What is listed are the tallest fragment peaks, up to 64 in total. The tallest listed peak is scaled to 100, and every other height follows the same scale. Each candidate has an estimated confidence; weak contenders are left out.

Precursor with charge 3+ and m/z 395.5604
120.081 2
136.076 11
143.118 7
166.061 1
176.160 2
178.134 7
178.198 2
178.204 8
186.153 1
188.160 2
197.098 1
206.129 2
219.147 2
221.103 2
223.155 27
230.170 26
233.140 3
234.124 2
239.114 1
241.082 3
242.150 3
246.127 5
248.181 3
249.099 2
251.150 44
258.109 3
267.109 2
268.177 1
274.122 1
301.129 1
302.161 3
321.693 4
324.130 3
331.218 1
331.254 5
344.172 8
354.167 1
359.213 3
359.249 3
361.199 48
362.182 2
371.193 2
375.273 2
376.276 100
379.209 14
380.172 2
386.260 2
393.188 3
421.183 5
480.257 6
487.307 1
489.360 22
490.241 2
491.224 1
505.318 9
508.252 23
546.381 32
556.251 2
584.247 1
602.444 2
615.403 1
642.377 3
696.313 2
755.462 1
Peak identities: 376.276 y_1; 489.360 y_2; 546.381 y_3; 251.150 b_2; 379.209 b_3; 508.252 b_4; 696.313 b_6; 359.249 y_1-17; 233.140 b_2-18; 361.199 b_3-18; 362.182 b_3-17; 490.241 b_4-18; 491.224 b_4-17; 223.155 a_2; 480.257 a_4; 242.150 int(LQ); 258.109 int(QE); 371.193 int(LQE); 230.170 intact tag
Top candidate: HLQEMGLK(tmt)
Certainty: almost certain, 99%
Precursor error: +0.6 ppm; Matched intensity: 73%; Bonds covered: 6 of 7; Order not shown by the fragments: H1-L2

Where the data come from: Species sampled: Mus musculus. Sample conditions: run type: fraction series; material: liver; genotype: Hlcs floxed; time: 24 h fasted; tmt mix: eGFP-injected control and iCre-injected Hlcs liver knockout; fraction: 15. Digest: trypsin. Spectra were acquired by HCD fragmentation; the instrument was Orbitrap Fusion Lumos.